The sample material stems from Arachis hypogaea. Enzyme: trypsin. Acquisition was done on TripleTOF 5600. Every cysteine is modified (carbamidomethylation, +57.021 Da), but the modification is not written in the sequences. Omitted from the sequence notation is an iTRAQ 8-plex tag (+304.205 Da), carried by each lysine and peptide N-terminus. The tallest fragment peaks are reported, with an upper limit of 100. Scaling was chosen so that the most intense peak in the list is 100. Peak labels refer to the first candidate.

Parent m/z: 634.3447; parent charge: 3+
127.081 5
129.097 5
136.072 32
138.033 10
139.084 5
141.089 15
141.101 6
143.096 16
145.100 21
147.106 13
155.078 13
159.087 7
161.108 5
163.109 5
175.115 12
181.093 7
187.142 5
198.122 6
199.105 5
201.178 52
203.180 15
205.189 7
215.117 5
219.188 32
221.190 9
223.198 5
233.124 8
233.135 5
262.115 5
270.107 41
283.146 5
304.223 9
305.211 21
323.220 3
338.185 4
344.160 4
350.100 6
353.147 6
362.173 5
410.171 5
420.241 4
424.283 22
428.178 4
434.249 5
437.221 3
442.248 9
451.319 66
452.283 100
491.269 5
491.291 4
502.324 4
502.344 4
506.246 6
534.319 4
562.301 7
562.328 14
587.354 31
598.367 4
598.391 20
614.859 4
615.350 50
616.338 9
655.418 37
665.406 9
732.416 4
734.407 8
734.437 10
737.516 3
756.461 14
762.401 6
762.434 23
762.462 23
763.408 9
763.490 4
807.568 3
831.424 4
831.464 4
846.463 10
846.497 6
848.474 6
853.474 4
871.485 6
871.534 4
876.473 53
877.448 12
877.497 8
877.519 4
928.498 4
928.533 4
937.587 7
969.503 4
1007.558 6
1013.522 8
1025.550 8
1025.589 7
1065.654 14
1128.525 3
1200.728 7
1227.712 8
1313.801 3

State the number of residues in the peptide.
It contains 11 residues.

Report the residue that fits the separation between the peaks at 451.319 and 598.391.
Observed difference: 147.072. Matching residue: phenylalanine (F). Residue mass: 147.068.

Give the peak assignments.
451.32 y1; 598.39 y2; 655.42 y3; 756.46 y4; 871.49 y5; 928.50 y6; 1025.55 y7; 452.28 b1; 615.35 b2; 762.40 b3; 876.47 b4; 853.47 y5-18; 1007.56 y7-18; 1013.52 b6-17; 1128.53 b7-17; 424.28 a1; 587.35 a2; 734.41 a3; 428.18 internal PGDTG; 305.21 intact tag

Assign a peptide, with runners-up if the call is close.
FYFNPGDTGFK (prob. 99%)

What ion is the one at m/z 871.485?
For m/z 871.485, the assignment is y5: the last 5 residues (DTGFK), charge 1+.

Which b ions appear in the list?
b1, b2, b3 and b4.

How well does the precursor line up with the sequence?
theoretical_mz=634.3400; error=+7.5 ppm.